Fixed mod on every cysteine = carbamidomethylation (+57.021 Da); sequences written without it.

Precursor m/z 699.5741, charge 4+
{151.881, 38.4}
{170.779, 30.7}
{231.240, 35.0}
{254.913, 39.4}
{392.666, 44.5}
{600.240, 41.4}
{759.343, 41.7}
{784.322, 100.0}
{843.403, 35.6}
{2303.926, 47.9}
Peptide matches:
1. DSRSGAGQAQANLNSNKSPQPSGSGQDH (possible)
Observed mass: 2794.267 Da
Fragment matches: 392.666 is y8^2+, 600.240 is y6, 759.343 is b8, 784.322 is y8

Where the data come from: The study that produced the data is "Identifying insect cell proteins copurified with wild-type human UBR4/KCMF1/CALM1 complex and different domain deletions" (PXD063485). The specimen is from Trichoplusia ni. Experimental condition: strain: High Five cells; material: purified recombinant human UBR4/KCMF1/CALM1 complex with copurified insect proteins; extract: HisTrap affinity and size-exclusion purification. Digest: Asp-N. Precursors were fragmented using HCD; instrument: Orbitrap Exploris 480.